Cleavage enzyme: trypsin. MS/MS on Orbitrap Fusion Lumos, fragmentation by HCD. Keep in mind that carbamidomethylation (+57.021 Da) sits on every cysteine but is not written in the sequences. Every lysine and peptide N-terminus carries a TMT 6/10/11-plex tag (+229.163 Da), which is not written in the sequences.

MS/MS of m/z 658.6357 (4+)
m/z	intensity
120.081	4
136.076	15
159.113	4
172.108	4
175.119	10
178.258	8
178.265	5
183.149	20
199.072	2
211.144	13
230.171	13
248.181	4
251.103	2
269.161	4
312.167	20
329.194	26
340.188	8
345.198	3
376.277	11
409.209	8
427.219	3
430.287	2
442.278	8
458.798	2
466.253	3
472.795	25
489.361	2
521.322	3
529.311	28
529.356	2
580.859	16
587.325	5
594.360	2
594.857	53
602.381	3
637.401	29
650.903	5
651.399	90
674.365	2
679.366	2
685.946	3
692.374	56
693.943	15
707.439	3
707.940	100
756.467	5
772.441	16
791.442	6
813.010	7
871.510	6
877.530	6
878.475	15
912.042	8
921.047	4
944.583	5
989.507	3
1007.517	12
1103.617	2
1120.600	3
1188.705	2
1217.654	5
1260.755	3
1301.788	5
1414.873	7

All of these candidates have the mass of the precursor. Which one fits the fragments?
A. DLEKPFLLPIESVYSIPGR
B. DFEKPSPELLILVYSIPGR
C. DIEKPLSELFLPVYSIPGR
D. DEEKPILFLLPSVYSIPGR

Option A. b and y ions matched: 25 for A, 8 for B, 12 for C and 10 for D.

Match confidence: 99%
Fragment matches:
707.940,b8 2+
651.399,b7 2+
692.374,y6
594.857,b6 2+
529.311,y5
329.194,y3
472.795,b4 2+
183.149,internal LP-CO
312.167,y3-NH3
878.475,y8
136.076,immonium Y
230.171,cleaved tag
211.144,internal LP
1007.517,y9
175.119,y1
912.042,b12-H2O 2+
442.278,y4
340.188,internal PIE
813.010,b10 2+
1414.873,b8
791.442,y7
877.530,b11 2+
756.467,b9 2+
587.325,b3
1217.654,y11
944.583,b4
1301.788,b7
120.081,immonium F
921.047,b12 2+
345.198,b1
989.507,y9-H2O
521.322,b5 2+
1120.600,y10
427.219,internal PIES
1188.705,b6
674.365,y6-H2O
430.287,a2
251.103,internal YS